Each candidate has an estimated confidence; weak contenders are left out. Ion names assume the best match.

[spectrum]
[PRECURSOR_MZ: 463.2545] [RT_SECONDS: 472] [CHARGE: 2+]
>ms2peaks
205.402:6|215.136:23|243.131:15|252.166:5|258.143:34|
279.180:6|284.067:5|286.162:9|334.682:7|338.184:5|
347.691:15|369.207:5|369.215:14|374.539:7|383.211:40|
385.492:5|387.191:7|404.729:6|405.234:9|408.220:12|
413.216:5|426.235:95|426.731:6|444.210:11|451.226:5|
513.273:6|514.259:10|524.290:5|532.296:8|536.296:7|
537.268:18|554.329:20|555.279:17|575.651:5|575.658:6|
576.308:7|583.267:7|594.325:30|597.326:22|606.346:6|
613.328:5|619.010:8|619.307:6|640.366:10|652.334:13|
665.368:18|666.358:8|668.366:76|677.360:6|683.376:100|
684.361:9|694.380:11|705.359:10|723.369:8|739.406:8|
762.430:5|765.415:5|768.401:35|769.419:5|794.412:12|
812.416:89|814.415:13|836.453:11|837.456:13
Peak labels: 215.136 [a2], 243.131 [b2], 258.143 [y3], 334.682 [b6++], 383.211 [b7++], 426.235 [y5], 554.329 [y6], 597.326 [b5], 640.366 [a6], 665.368 [y7-H2O], 668.366 [b6], 683.376 [y7], 765.415 [b7], 794.412 [y8-H2O], 812.416 [y8], 836.453 [b8]
Ranked matches:
1) LEEKPAPAA: secure, 99%
Monoisotopic mass: 924.4916 Da | Error: +3.0 ppm

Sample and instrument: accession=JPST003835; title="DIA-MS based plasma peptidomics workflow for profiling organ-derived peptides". Sample organism: Mus musculus. Recorded for this sample: material: kidney; extract: endogenous peptide extract. Protease: none. MS/MS acquired on timsTOF HT.